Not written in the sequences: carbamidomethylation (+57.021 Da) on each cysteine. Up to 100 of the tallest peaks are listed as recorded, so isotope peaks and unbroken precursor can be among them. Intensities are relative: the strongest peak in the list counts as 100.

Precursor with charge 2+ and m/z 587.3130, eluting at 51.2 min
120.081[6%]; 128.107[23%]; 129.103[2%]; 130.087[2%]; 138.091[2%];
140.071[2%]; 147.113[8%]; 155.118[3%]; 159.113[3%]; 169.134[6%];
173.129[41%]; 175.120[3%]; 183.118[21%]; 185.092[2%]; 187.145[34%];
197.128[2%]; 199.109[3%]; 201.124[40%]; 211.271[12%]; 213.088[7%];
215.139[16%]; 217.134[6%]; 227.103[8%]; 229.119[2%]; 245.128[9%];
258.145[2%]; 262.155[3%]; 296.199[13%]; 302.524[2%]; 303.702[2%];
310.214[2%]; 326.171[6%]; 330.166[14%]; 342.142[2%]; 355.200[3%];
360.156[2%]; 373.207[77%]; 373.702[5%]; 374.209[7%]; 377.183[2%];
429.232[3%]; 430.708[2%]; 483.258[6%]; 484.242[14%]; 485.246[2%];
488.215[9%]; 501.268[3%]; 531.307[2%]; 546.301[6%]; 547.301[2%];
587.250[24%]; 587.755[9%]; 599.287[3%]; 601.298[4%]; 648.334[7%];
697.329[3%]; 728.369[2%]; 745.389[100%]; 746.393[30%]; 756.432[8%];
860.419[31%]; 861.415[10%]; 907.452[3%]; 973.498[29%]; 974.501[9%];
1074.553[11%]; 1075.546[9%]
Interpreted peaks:
ion	m/z
y1	147.113
y3	373.207
y4	501.268
y5	648.334
y6	745.389
y7	860.419
y7^2+	430.708
y8	973.498
y9	1074.553
b2	201.124
b4	429.232
y1-H2O	129.103
y1-NH3	130.087
y2-H2O	258.145
y3-H2O	355.200
y4-H2O	483.258
y4-NH3	484.242
y6-NH3	728.369
b3-H2O	296.199
a2	173.129
int(DP-CO)	185.092
int(TL-CO)	187.145
int(TL-H2O)	197.128
int(PE-CO)	199.109
int(DP)	213.088
int(TL)	215.139
int(PF-CO)	217.134
int(PE)	227.103
int(LD)	229.119
int(PF)	245.128
int(LDP)	326.171
int(TLD)	330.166
int(DPF)	360.156
int(DPFQ)	488.215
int(PFQPE)	599.287
Imm-F	120.081
y3 13C	374.209
y4-NH3 13C	485.246
y6 13C	746.393
y7 13C	861.415
y8 13C	974.501
Potential peptides:
1. VTLDPFQPEK, probability 99%
PTMs: none | Molecular formula: C54H84N12O17 | Precursor mass error: +3.2 ppm | Backbone bonds with an ion: 8 of 9 | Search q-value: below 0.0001 | Source protein: Na(+)/H(+) antiporter NhaA (nhaA, Q2YMB3) | Species: Brucella abortus | Precursor neutral mass: 1172.611 Da

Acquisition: The analysed material came from Brucella abortus. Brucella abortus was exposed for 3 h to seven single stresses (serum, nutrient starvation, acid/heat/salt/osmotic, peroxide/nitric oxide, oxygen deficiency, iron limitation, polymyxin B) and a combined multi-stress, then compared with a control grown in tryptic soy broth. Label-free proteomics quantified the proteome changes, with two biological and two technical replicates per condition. Conditions of this sample: strain: 104-M; material: cells. Protease for the digest: trypsin. The peptides were measured on Q Exactive.